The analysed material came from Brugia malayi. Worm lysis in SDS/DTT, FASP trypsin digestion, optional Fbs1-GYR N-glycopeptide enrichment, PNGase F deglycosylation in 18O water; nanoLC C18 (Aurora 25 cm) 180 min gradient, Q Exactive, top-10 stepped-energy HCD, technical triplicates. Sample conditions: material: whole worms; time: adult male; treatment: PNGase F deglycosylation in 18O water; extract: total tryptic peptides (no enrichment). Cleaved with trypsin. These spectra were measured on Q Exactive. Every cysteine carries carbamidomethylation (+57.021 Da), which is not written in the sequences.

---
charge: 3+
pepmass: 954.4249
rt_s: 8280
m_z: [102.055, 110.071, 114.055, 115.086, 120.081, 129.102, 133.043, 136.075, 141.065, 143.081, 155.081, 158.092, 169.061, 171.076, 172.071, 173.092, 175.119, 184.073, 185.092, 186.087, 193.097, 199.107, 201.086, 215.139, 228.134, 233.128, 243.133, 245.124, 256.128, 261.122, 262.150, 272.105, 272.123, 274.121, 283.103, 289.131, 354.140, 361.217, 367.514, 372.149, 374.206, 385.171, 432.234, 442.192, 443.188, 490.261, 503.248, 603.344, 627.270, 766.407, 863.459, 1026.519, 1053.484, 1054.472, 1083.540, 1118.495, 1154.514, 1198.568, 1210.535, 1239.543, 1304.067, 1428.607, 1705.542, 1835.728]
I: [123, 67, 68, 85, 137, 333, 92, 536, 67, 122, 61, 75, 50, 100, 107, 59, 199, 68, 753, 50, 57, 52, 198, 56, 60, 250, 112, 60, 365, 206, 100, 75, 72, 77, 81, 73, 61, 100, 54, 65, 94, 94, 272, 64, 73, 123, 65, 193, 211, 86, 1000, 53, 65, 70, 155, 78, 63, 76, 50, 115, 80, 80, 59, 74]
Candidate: (+42.01)-AAAEGNAELCKFEDDDGYPYLEVSR (prob. 99%)
Monoisotopic mass: 2860.2498 Da
Intensity explained: 80%
Backbone bonds with an ion: 17 of 24
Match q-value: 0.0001
Neutral mass: 2860.253 Da
Stretches of unproven order: N6-A7, L9-D15
Peaks accounted for: E immonium at 102.06, b_1+ at 114.06, internal-AA-CO at 115.09, F immonium at 120.08, C(cam) immonium at 133.04, Y immonium at 136.08, internal-AA at 143.08, y_1-NH3+ at 158.09, internal-GN at 172.07, internal-AE-CO at 173.09, y_1+ at 175.12, b_2+ at 185.09, internal-NA at 186.09, internal-AE at 201.09, internal-EL-CO at 215.14, a_3+ at 228.13, internal-YP-CO at 233.13, internal-EL at 243.13, y_2-NH3+ at 245.12, b_3+ at 256.13, internal-YP at 261.12, y_2+ at 262.15, internal-AAE at 272.12, internal-LC at 274.12, internal-CK at 289.13, y_3+ at 361.22, internal-AEGN at 372.15, internal-PYL at 374.21, b_4+ at 385.17, y_7++ at 432.23, b_5+ at 442.19, y_4+ at 490.26, internal-PYLE at 503.25, y_5+ at 603.34, b_7+ at 627.27, y_6+ at 766.41, y_7+ at 863.46, y_8+ at 1026.52, y_17++ at 1053.48, y_9+ at 1083.54, y_10+ at 1198.57, y_20++ at 1210.54, b_17+ at 1835.73